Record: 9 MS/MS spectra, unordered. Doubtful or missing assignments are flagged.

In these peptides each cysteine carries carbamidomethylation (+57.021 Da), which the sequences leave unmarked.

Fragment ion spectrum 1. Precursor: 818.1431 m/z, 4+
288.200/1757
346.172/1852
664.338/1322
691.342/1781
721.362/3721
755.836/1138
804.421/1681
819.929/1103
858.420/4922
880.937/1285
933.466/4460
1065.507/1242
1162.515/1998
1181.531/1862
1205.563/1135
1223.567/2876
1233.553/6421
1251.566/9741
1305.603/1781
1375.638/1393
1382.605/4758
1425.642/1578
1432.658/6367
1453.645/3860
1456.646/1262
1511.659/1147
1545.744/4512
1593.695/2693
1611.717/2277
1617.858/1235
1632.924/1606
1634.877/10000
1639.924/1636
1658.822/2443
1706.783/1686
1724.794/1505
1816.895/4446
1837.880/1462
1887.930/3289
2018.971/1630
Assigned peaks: y2 +LR (288.200), y6 (664.338), y7 +G (721.362), y8 +H (858.420), y13 (1375.638), y14 +G (1432.658), y15 +L (1545.744), y16 +L (1658.822), y18 +GT (1816.895), y19 +A (1887.930), y20 +M (2018.971), y24 2+ (1233.553), b6 (691.342), b6 2+ (346.172), b7 +I (804.421), b8 +E (933.466), b11 +CSA (1251.566), b12 +M (1382.605), b13 +A (1453.645), b14 2+ +G (755.836), b15 +T (1611.717), b16 +L (1724.794), b17 +L (1837.880), b10-H2O (1162.515), b15-H2O (1593.695), b16-H2O (1706.783), b28-NH3 2+ (1425.642), a11 (1223.567)
Potential peptides: {"GRPGWHIECSAMAGTLLGASMDIHGGGFDLR": "99%"}
Modified residues: only the fixed ones; Molecular formula: C140H217N43O42S3; Intensity explained: 78%; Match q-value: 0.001

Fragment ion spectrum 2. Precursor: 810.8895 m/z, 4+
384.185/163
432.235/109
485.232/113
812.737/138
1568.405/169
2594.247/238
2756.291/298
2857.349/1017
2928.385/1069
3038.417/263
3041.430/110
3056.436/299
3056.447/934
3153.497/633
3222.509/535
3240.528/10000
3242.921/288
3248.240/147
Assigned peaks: y3 +WAR (432.235), y22 (2756.291), y23 +T (2857.349), y24 +A (2928.385), y25 +Q (3056.447), y26 +P (3153.497), b4 (384.185), b5 +T (485.232), y25-H2O (3038.417), precursor (3240.528)
Potential peptides: {"SPQATYEIQFGHLQRPTHNNTSWDWAR": "60%"}

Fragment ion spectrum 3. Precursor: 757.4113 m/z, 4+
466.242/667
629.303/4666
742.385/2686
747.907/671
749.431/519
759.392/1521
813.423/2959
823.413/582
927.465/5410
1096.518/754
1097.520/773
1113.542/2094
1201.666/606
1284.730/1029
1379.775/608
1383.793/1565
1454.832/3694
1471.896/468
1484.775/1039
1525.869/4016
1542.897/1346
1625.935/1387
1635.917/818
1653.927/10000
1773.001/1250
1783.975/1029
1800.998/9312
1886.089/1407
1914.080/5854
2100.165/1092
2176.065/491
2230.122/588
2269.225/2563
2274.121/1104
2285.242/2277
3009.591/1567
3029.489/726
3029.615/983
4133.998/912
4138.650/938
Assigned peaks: y3 +QYR (466.242), y4 +Y (629.303), y5 +L (742.385), y6 +A (813.423), y7 +N (927.465), y8 +W (1113.542), b11 (1284.730), b12 +V (1383.793), b13 +A (1454.832), b14 +A (1525.869), b15 +Q (1653.927), b16 +F (1800.998), b17 +L (1914.080), b18 +W (2100.165), b20 +NA (2285.242), y8-NH3 (1096.518), b15-H2O (1635.917), b16-NH3 (1783.975), a15 (1625.935), a16 (1773.001), a17 (1886.089), y8-NH3 iso1 (1097.520)
Potential peptides: {"KGETIFIERPLVAAQFLWNALYQYR": "99%"}
Modified residues: none; Molecular formula: C144H216N36O36; Intensity explained: 79%; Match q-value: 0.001

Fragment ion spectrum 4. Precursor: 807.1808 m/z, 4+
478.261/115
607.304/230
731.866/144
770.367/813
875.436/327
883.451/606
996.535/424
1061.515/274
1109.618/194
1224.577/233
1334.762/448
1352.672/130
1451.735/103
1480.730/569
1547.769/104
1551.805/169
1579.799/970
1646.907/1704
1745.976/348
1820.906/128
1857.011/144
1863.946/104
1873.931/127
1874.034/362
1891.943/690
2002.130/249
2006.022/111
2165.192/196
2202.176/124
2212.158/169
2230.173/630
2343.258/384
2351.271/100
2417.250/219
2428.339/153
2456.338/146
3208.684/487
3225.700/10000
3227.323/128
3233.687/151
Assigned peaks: y8 (996.535), y9 +L (1109.618), y11 +PQ (1334.762), b16 (1891.943), b19 +PQL (2230.173), b20 +L (2343.258), b21 +I (2456.338), y20-NH3 (2417.250), b16-H2O (1873.931), b19-H2O (2212.158), a19 (2202.176), a21 (2428.339), precursor (3225.700)
Potential peptides: {"DGKTYLNWFLQRPGQSPQLLIYLMSTR": "60%"}

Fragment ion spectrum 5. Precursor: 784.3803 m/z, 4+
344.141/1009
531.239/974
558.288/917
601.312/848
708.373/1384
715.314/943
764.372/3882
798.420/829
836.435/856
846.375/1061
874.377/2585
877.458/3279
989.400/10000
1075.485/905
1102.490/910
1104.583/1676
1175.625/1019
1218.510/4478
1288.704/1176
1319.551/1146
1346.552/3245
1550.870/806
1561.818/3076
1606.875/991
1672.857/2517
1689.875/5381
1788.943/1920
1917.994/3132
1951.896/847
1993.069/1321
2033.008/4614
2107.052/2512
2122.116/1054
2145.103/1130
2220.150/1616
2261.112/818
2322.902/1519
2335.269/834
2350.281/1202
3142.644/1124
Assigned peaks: y5 (601.312), y6 +Y (764.372), y7 +I (877.458), y9 +NL (1104.583), y10 +A (1175.625), y11 +L (1288.704), y13 +CI (1561.818), y14 +Q (1689.875), y15 +V (1788.943), y16 +E (1917.994), y17 +D (2033.008), y19 +DI (2261.112), b4 (531.239), b7 +EDV (874.377), b8 +D (989.400), b9 +I (1102.490), b11 +DE (1346.552), y14-NH3 (1672.857), a7 (846.375)
Potential peptides: {"FM[Oxidation]HVEDVDIDEVQCILANLIYM[Oxidation]GHIK": "99%"}
Modified residues: oxidation on M2 and oxidation on M22; Molecular formula: C138H216N34O43S3; Intensity explained: 66%; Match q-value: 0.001

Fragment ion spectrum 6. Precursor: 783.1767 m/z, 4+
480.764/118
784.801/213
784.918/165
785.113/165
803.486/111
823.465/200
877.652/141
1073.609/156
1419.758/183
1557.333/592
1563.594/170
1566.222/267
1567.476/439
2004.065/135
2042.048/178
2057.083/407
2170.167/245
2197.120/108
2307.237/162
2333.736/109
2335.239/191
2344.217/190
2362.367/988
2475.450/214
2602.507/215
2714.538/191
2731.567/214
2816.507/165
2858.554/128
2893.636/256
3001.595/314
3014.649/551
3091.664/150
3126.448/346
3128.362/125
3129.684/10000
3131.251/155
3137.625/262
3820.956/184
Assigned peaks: y6 (803.486), y15 (2057.083), y16 +I (2170.167), y17 +H (2307.237), y22 (2858.554), y23 +R (3014.649), b7 (823.465), b8 2+ +H (480.764), b9 +I (1073.609), b16 (2004.065), precursor (3129.684)
Potential peptides: {"DRPDLILHIYTSRLYFHWKRPFQK": "90%"}
Modified residues: none; Molecular formula: C149H221N41O34; Intensity explained: 64%; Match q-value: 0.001

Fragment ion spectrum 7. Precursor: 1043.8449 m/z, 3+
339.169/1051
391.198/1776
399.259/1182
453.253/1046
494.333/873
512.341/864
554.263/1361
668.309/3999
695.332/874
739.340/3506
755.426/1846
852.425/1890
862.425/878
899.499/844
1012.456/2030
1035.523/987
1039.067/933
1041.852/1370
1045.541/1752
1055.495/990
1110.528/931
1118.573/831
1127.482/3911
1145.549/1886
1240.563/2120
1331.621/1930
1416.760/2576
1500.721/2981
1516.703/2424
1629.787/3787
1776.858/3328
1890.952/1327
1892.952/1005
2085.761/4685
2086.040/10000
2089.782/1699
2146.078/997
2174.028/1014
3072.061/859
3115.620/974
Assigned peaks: y3 +M[Oxidation]PK (391.198), y4 +Y (554.263), y5 +N (668.309), y6 +A (739.340), y7 +L (852.425), y8 +C (1012.456), y9 +D (1127.482), y10 +L (1240.563), y12 +FI (1500.721), b4 (399.259), b5 +L (512.341), b7 +NE (755.426), b10 +CTE (1145.549), b11 +W (1331.621), b13 +GQ (1516.703), b14 +I (1629.787), b15 +F (1776.858), y14-H2O 2+ (862.425), b5-H2O (494.333)
Potential peptides: {"LLTALNECTEWGQIFILDCLANYM[Oxidation]PK": "99%"}
Modified residues: oxidation on M24; Molecular formula: C140H217N33O42S3; Intensity explained: 54%; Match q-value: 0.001

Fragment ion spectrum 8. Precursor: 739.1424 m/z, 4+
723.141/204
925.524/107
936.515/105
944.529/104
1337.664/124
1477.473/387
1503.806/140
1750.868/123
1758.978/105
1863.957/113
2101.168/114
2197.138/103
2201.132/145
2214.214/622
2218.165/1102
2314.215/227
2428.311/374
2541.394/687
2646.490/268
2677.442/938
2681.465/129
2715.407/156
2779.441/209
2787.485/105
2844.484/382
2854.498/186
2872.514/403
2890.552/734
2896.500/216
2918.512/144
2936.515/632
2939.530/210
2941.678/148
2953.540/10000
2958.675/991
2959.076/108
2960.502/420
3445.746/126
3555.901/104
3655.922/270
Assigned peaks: y11 (1503.806), y14 +AAI (1758.978), y20 (2428.311), y21 +L (2541.394), b12 (1337.664), b15 +IYH (1750.868), b16 +L (1863.957), b23 (2779.441), y7-H2O (944.529), precursor-CH4SO 4+ (723.141), precursor (2953.540)
Potential peptides: {"M[Oxidation]QHLIAREAEAAIYHLQLFEELRR": "90%"}
Modified residues: oxidation on M1; Molecular formula: C131H209N39O37S; Intensity explained: 56%; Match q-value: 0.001

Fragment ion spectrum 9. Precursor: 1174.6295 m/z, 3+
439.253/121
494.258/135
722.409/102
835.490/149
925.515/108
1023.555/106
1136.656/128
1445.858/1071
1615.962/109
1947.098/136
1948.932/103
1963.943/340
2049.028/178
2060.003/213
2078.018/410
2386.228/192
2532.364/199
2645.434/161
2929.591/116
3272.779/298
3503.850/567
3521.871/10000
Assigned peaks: y10 (1136.656), y13 +PVL (1445.858), y15 +GI (1615.962), y18 +TTE (1947.098), y23 (2532.364), y24 +L (2645.434), y27 +GNL (2929.591), b19 (1963.943), b23 (2386.228), b20-NH3 (2060.003), precursor (3521.871)
Potential peptides: {"YSTGLAGNLLGDLHYTTEGIPVLIVGHHILYGK": "90%"}
Modified residues: none; Molecular formula: C163H253N41O46; Intensity explained: 85%; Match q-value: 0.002

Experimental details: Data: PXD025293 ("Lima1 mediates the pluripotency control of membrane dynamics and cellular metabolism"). The sample was sourced from Mus musculus. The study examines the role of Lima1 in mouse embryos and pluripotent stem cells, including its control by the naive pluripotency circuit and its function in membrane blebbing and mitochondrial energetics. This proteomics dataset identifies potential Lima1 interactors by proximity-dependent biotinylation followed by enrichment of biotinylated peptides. The digesting enzyme was trypsin. Recorded on timsTOF Pro. These are deconvoluted peaks, so an ion of higher charge, the precursor included, can appear at its 1+ m/z.